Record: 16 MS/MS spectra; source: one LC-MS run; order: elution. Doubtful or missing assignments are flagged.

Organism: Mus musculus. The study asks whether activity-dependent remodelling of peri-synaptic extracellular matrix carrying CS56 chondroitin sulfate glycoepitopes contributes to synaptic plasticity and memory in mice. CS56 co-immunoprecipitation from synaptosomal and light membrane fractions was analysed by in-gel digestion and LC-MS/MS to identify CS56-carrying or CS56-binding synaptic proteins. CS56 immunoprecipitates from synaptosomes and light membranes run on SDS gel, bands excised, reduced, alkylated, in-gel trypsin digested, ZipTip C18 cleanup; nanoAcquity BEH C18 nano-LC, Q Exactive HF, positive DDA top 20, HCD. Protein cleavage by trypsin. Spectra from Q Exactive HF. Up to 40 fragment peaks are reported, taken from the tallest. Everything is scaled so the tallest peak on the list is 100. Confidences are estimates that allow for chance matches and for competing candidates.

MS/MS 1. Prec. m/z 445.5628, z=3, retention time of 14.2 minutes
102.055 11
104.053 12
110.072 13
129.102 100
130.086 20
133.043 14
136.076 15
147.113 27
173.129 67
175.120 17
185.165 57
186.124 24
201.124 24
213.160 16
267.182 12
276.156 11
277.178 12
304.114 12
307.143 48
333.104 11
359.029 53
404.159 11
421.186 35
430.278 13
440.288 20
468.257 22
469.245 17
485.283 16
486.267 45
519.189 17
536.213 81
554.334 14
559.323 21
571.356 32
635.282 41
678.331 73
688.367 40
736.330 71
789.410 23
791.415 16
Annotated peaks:
129.102 → y1-H2O
536.213 → y4
736.330 → y6
307.143 → y2
486.267 → b5
635.282 → y5
421.186 → y3
147.113 → y1
186.124 → b2
468.257 → b5-H2O
130.086 → y1-NH3
469.245 → b5-NH3
519.189 → y4-NH3
133.043 → immonium C(cam)
267.182 → b3-H2O
404.159 → y3-NH3
Peptide: GKVNSITVDNC[Carbamidomethyl]K
ID confidence: 0.99
Lower-ranked matches: none in contention
Chemical formula: C54H95N17O20S
Organism: Mus musculus
Neutral mass: 1333.667 Da
Probably co-isolated: VTEEAIAR [z=2] - y1 175.120, b2 201.124, y4 430.278, y5 559.323, y6 688.367, y7 789.410

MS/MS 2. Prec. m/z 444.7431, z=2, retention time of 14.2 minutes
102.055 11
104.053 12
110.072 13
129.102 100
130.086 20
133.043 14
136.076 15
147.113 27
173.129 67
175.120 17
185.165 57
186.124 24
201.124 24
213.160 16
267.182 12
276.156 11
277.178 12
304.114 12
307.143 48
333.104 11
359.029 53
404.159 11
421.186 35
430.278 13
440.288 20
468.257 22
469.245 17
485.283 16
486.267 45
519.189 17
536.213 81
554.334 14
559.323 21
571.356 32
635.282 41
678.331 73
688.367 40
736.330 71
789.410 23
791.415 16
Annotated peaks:
173.129 → a2
688.367 → y6
201.124 → b2
789.410 → y7
559.323 → y5
175.120 → y1
430.278 → y4
102.055 → immonium E
Peptide: VTEEAIAR
ID confidence: 0.99
Lower-ranked matches: none in contention
Chemical formula: C37H65N11O14
Organism: Mus musculus
Neutral mass: 887.472 Da
Probably co-isolated: GKVNSITVDNC[Carbamidomethyl]K [z=3] - y1 147.113, b2 186.124, y2 307.143, y3 421.186, b5 486.267, y4 536.213, y5 635.282, y6 736.330

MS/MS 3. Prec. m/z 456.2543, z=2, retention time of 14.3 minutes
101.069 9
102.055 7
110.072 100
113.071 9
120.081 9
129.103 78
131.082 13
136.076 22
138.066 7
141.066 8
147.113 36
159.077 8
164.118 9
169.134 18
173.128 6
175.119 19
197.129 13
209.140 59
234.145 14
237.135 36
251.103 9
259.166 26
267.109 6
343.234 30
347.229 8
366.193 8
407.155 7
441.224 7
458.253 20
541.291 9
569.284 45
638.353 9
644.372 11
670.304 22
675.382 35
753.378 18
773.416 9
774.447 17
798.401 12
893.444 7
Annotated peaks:
129.103 → y1-H2O
569.284 → y4
147.113 → y1
343.234 → b3
136.076 → immonium Y
Peptide: KLTYC[Carbamidomethyl]VK
ID confidence: 0.35
Lower-ranked matches: HVFGQPVK [0.35]
More than one peptide fits the precursor and some of the fragments.
Neutral mass: 910.494 Da

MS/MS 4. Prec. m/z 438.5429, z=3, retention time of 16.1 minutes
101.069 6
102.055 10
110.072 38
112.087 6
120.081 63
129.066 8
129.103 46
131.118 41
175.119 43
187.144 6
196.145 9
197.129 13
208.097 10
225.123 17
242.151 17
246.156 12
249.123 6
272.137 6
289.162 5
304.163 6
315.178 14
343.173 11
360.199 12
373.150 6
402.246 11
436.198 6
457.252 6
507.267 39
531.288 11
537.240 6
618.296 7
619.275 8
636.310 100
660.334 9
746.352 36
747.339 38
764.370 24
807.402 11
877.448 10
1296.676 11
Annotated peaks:
120.081 → immonium F
175.119 → y1
102.055 → immonium E
537.240 → y4
112.087 → immonium R-NH3
436.198 → y3
Peptide: KIGSFDETC[Carbamidomethyl]TR
ID confidence: 0.90
Lower-ranked matches: none in contention
Chemical formula: C54H88N16O20S
Neutral mass: 1312.607 Da
Probably co-isolated: QIHKFEELNR [z=3] - b2 242.151, y2 289.162, y3 402.246, y4 531.288, y5 660.334, y6 807.402

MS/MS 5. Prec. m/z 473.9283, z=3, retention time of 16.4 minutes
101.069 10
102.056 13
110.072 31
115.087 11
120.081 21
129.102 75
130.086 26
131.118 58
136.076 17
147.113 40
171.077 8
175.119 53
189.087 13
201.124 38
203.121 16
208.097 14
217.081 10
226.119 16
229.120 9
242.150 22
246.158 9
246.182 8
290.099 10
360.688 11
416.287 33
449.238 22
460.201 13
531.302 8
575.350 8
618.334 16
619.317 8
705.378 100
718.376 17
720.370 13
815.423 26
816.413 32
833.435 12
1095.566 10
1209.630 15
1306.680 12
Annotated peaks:
175.119 → y1
110.072 → immonium H
1209.630 → y12
1306.680 → y13
1095.566 → y11-NH3
575.350 → y5
Peptide: LPPQGAGSHSLTVR
ID confidence: 0.90
Lower-ranked matches: none in contention
Chemical formula: C61H102N20O19
Organism: Mus musculus
Neutral mass: 1418.763 Da

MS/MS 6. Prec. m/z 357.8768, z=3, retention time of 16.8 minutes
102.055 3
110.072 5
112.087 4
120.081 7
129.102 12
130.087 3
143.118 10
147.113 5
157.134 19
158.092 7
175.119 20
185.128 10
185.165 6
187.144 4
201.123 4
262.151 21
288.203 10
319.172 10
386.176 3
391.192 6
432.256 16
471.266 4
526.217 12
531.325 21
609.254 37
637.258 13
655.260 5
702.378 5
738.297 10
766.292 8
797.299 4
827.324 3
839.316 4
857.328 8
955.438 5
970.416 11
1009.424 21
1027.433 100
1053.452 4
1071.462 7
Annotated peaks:
175.119 → y1
157.134 → a2
185.128 → b2
288.203 → y2
158.092 → y1-NH3
702.378 → y6
112.087 → immonium R-NH3
102.055 → immonium E
Peptide: LAGKGEDLIR
ID confidence: 0.90
Lower-ranked matches: none in contention
Chemical formula: C46H82N14O15
Organism: Mus musculus
Neutral mass: 1070.609 Da

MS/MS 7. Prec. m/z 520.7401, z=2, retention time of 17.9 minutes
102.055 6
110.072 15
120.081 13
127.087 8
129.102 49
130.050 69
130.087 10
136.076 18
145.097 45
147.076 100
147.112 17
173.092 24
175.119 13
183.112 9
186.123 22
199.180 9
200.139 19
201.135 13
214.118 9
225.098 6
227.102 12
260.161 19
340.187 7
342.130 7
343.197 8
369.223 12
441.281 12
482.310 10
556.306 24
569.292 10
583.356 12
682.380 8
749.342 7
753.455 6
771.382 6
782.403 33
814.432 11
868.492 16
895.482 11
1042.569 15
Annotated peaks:
129.102 → y1-H2O
200.139 → a2
147.112 → y1
120.081 → immonium F
130.087 → y1-NH3
749.342 → y6-CH4SO
102.055 → immonium E
Peptide: NLM[Oxidation]EDFQK
ID confidence: 0.60
Lower-ranked matches: none in contention
Neutral mass: 1039.466 Da

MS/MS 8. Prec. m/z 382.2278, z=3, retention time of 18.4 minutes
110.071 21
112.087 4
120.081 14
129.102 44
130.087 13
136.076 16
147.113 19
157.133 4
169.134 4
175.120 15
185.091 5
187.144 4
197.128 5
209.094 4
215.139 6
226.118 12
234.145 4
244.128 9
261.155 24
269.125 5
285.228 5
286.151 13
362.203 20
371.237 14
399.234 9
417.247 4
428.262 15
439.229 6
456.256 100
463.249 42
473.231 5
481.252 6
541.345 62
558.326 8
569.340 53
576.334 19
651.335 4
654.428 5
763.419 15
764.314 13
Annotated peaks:
456.256 → b4
541.345 → a5
569.340 → b5
129.102 → y1-H2O
463.249 → y4
261.155 → y2
362.203 → y3
147.113 → y1
576.334 → y5
428.262 → a4
371.237 → a3
286.151 → b2
130.087 → y1-NH3
399.234 → b3
244.128 → y2-NH3
558.326 → y5-H2O
215.139 → int. LT
439.229 → b4-NH3
269.125 → b2-NH3
197.128 → int. LT-H2O
112.087 → immonium R-NH3
187.144 → int. LT-CO
Peptide: REIGILTTNK
ID confidence: 0.99
Lower-ranked matches: none in contention
Chemical formula: C49H89N15O16
Neutral mass: 1143.662 Da

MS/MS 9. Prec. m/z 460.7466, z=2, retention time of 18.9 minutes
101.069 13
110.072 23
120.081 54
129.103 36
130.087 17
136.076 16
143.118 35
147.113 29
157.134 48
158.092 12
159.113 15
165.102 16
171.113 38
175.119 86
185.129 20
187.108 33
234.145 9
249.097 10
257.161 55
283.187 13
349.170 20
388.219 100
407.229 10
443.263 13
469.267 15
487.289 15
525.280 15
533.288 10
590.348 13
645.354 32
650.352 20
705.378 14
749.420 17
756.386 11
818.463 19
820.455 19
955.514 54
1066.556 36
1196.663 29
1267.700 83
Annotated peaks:
175.119 → y1
120.081 → immonium F
645.354 → y5
158.092 → y1-NH3
756.386 → y6-NH3
Peptide: FQEVLER
ID confidence: 0.90
Lower-ranked matches: none in contention
Chemical formula: C41H65N11O13
Organism: Mus musculus
Neutral mass: 919.479 Da
Probably co-isolated: IAIQHLDKISDK [z=3] - y1 147.113, b2 185.129, y3 349.170, y5 590.348, y6 705.378, y7 818.463, y10 1196.663, y11 1267.700

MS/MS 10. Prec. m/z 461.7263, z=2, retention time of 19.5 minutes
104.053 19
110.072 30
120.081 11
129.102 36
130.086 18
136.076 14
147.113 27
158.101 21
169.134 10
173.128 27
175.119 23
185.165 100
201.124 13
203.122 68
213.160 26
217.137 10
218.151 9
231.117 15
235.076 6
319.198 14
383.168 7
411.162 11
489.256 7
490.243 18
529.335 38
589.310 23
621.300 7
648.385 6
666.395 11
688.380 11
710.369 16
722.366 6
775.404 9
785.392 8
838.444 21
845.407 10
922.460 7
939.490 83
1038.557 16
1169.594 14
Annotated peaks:
589.310 → y4
175.119 → y1
104.053 → immonium M
490.243 → y3
688.380 → y5
775.404 → y6
235.076 → b2
Peptide: M[Oxidation]SVVWER
ID confidence: 0.90
Lower-ranked matches: none in contention
Chemical formula: C40H63N11O12S
Organism: Mus musculus
Neutral mass: 921.438 Da
Probably co-isolated: VIMVTGDHPITAK [z=3] - y1 147.113, b2 213.160, y2 218.151, y3 319.198, y5 529.335, y6 666.395, y8 838.444, y9 939.490, y10 1038.557, y11 1169.594

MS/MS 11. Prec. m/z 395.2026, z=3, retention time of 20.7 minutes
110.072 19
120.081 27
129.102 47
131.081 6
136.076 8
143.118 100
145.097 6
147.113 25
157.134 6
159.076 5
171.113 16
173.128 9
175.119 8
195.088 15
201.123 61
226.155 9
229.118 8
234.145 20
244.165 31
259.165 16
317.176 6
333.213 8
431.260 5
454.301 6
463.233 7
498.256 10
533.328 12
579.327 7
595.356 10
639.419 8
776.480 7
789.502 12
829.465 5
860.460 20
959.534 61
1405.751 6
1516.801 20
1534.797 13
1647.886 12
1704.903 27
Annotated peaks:
129.102 → y1-H2O
120.081 → immonium F
147.113 → y1
136.076 → immonium Y
463.233 → b4
Peptide: KGNYPLFGC[Carbamidomethyl]K
ID confidence: 0.60
Lower-ranked matches: none in contention
Neutral mass: 1182.586 Da
Probably co-isolated: GITGIEDKEAWHGKPLPK [z=5] - b2 171.113, y2 244.165, y4 454.301, y6 639.419, y7 776.480, y12 1405.751, y13 1534.797, y14 1647.886, y15 1704.903

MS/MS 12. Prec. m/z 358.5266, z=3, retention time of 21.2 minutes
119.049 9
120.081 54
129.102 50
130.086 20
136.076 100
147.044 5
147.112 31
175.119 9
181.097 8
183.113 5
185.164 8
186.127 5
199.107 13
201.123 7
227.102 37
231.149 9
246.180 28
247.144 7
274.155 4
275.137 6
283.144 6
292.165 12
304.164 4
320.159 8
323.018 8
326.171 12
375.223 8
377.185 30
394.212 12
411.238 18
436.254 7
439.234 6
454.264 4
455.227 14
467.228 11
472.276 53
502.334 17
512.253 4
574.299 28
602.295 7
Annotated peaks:
136.076 → immonium Y
120.081 → immonium F
472.276 → y4
129.102 → y1-H2O
227.102 → int. PE
147.112 → y1
574.299 → a4
246.180 → y2
130.086 → y1-NH3
455.227 → b3
199.107 → int. PE-CO
292.165 → b2
326.171 → int. PEV
375.223 → y3
602.295 → b4
275.137 → b2-NH3
439.234 → int. KYF
274.155 → b2-H2O
454.264 → y4-H2O
Peptide: YKYFPEVK
ID confidence: 0.99
Lower-ranked matches: none in contention
Chemical formula: C54H76N10O13
Organism: Mus musculus
Neutral mass: 1072.558 Da

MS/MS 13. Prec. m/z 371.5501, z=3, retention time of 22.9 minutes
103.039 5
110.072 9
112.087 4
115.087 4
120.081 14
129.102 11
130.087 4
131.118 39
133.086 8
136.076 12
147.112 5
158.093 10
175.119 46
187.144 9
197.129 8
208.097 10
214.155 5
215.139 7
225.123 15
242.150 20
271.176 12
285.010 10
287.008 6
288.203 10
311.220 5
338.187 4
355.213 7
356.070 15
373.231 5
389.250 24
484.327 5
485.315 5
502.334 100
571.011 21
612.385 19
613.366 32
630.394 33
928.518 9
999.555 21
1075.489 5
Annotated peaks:
175.119 → y1
999.555 → y8
158.093 → y1-NH3
928.518 → y7
112.087 → immonium R-NH3
Peptide: LALRNPLC[Carbamidomethyl]R
ID confidence: 0.85
Lower-ranked matches: none in contention
Chemical formula: C47H85N17O12S
Organism: Mus musculus
Neutral mass: 1111.628 Da

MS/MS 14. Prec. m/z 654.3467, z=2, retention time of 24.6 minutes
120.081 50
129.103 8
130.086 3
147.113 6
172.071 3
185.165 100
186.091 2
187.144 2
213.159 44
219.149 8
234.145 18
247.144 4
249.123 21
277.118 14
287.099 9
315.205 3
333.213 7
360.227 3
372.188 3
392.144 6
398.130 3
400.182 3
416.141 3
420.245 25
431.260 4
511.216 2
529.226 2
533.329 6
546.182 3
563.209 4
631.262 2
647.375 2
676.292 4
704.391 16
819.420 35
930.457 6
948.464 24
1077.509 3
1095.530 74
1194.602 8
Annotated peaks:
185.165 → a2
1095.530 → y10
120.081 → immonium F
213.159 → b2
819.420 → y8
420.245 → y4
948.464 → y9
249.123 → int. FE-CO
234.145 → y2
704.391 → y7
277.118 → int. FE
287.099 → int. DGN
129.103 → y1-H2O
219.149 → int. VF-CO
1194.602 → y11
333.213 → y3
392.144 → int. FED
147.113 → y1
930.457 → y9-H2O
533.329 → y5
247.144 → int. VF
416.141 → int. EDGN
372.188 → int. GNIS
360.227 → b3
130.086 → y1-NH3
315.205 → y3-H2O
172.071 → int. GN
400.182 → int. DGNI
647.375 → y6
Peptide: IVFEDGNISVSK
ID confidence: 0.99
Lower-ranked matches: none in contention
Chemical formula: C58H94N14O20
Organism: Mus musculus
Neutral mass: 1306.679 Da

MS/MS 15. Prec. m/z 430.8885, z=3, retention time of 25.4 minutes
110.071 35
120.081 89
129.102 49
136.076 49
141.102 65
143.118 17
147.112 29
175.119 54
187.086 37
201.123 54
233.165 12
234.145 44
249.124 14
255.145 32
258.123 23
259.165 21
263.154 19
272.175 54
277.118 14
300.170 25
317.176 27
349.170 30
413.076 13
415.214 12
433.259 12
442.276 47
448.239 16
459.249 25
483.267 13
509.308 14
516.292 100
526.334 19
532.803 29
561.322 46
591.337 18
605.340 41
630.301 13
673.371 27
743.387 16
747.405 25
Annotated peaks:
120.081 → immonium F
129.102 → y1-H2O
110.071 → immonium H
147.112 → y1
743.387 → y6
630.301 → y5
415.214 → y3
Peptide: TGLFELSQHMK
ID confidence: 0.90
Lower-ranked matches: none in contention
Chemical formula: C57H91N15O17S
Organism: Mus musculus
Neutral mass: 1289.644 Da
Probably co-isolated: IWLVDSK [z=2] - y2 234.145, b2 300.170, y3 349.170, y4 448.239, y5 561.322, y6 747.405

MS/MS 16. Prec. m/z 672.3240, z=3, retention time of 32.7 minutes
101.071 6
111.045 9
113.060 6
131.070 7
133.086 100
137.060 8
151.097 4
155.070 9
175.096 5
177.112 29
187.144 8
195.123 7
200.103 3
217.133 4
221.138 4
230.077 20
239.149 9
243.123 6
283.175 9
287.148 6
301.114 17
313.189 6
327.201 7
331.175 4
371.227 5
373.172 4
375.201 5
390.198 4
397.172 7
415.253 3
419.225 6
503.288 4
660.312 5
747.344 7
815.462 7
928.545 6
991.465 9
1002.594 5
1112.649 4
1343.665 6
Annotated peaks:
991.465 → y8
747.344 → y6
101.071 → immonium Q
660.312 → y5
Peptide: [Gln->pyro-Glu]-QGDKEAELGLPFSPLC[Carbamidomethyl]DR
ID confidence: 0.60
Lower-ranked matches: none in contention
Neutral mass: 2013.950 Da
Probably co-isolated: DNALLAQLIQDK [z=2] - b2 230.077, b3 301.114, y3 390.198, y7 815.462, y8 928.545